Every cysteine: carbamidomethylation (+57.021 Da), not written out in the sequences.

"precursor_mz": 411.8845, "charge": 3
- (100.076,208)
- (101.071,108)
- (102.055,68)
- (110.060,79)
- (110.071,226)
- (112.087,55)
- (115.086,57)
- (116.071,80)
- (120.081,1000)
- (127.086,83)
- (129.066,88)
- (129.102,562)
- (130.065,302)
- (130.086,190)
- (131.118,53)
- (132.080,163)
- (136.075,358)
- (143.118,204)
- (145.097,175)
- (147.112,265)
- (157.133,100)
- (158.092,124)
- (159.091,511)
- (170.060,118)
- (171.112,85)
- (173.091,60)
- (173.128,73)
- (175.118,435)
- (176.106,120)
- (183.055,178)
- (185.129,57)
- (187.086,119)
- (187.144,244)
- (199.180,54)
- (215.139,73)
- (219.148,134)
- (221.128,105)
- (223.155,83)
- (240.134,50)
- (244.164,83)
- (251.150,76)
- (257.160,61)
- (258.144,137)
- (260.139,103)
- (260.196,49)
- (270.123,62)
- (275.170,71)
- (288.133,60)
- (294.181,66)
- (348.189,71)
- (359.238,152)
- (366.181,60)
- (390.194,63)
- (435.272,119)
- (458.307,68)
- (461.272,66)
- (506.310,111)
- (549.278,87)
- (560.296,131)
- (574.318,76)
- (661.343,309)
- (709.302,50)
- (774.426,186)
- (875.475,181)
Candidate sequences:
* ATWTLTCRPK: 0.99
Mods: only the fixed ones; Mass error: -1.5 ppm; Matched intensity: 28%; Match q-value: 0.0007; Source protein: Mucin-5AC (MUC5AC, P98088); Residues: 5304-5313; Species: Homo sapiens
Interpreted peaks: {"147.11": "y1", "244.16": "y2", "560.30": "y4", "661.34": "y5", "774.43": "y6", "875.48": "y7", "173.09": "b2", "129.10": "y1-H2O", "130.09": "y1-NH3", "145.10": "a2", "112.09": "imm. R-NH3", "159.09": "imm. W"}

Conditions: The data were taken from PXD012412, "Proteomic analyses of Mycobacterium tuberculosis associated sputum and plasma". Species listed for the study: Mycobacterium tuberculosis and Homo sapiens. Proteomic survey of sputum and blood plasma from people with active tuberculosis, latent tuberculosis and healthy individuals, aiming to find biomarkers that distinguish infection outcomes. Recorded for this sample: extract: FASP tryptic digest. The proteins underwent trypsin digestion. Setup: Q Exactive, HCD.